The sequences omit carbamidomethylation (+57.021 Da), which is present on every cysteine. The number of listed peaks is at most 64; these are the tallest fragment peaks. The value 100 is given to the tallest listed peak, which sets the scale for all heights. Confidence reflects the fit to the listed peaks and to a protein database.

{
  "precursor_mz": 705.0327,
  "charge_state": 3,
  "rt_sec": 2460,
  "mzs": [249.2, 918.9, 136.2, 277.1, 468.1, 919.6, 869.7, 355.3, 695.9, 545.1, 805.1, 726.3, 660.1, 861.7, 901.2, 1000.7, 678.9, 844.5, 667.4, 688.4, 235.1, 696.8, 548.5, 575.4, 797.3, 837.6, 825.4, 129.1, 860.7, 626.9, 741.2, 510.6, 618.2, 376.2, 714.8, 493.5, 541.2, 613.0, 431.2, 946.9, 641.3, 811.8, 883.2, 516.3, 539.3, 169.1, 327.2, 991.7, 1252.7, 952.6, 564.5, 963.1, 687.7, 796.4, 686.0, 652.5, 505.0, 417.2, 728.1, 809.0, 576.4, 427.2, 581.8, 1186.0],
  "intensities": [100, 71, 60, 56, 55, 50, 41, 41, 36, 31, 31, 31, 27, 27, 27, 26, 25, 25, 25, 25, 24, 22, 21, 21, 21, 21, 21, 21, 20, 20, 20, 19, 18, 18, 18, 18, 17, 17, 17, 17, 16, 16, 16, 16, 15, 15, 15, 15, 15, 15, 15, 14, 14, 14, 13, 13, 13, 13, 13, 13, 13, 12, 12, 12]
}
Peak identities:
y4 539.3
y5 652.5
y8 952.6
y9²⁺ 545.1
y10 1252.7
y10²⁺ 626.9
y12²⁺ 741.2
y13²⁺ 805.1
y14²⁺ 869.7
y15²⁺ 918.9
y16²⁺ 1000.7
b2 277.1
b3 376.2
y1-H2O 129.1
b7-NH3 844.5
a2 249.2
b11²⁺ or y16³⁺ 667.4
y7 or b14²⁺ 837.6
imm. Y 136.2
Shortlist: {"LYVEQDIYHN[Deamidated]GQLVHRK": "95%"}
Chemical formula: C95H145N27O28
Theoretical neutral mass: 2112.0752 Da
Precursor error: +0.5 ppm
Backbone bonds with an ion: 10 of 16
From protein: Uncharacterized protein (BK022_25520, A0A1S1P0E1)
Protein positions: 33-49

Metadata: The biological material was derived from Methylorubrum extorquens PA1. Sample conditions: strain: PA1; material: bacterial cells; setting: in planta (Arabidopsis thaliana phyllosphere). Peptides were generated by digestion with trypsin. Tandem mass spectra were obtained on Orbitrap Fusion by means of HCD fragmentation. Fragment m/z values are accurate only to about 0.5.